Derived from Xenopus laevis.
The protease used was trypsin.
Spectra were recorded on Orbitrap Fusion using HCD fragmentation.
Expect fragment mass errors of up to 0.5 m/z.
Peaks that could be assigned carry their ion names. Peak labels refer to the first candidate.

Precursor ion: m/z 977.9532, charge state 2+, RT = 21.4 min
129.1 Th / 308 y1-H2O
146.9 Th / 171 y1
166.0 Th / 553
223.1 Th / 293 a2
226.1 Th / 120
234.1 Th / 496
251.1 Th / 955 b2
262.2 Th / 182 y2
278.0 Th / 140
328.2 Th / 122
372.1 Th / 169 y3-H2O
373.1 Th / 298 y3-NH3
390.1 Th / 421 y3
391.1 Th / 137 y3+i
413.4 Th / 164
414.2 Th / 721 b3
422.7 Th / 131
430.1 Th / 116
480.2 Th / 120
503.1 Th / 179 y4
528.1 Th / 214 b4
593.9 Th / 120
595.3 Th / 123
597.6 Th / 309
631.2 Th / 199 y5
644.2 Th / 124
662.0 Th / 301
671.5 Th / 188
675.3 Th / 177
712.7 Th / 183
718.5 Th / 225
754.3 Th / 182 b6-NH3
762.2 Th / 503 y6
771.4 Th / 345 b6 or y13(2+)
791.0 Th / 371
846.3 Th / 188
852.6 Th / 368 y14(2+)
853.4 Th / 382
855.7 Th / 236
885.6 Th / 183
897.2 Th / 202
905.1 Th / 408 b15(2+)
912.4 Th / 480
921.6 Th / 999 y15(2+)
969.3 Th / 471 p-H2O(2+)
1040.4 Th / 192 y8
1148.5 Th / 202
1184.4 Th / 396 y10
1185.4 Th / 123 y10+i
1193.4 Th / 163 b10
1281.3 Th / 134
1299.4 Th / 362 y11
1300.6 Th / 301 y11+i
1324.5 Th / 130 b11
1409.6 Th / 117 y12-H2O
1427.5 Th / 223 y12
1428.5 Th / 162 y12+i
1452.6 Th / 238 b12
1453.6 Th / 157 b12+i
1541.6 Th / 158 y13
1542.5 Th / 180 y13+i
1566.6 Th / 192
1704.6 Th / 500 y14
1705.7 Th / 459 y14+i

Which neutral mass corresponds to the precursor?
1953.892 Da [(m/z − 1.00728) × 2].

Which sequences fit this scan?
IHYNKDGSYDMQIQDK
Reliability: high, 99%
Could also be: n/a

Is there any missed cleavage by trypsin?
After K5; 1 in total.

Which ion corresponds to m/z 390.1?
What appears at m/z 390.1 is y3, namely the last 3 residues (QDK), charge 1+.

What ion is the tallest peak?
At m/z 921.6: y15(2+), corresponding to the last 15 residues (HYNKDGSYDMQIQDK), charge 2+.

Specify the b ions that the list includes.
b2, b3, b4, b10, b11, b12 and b15.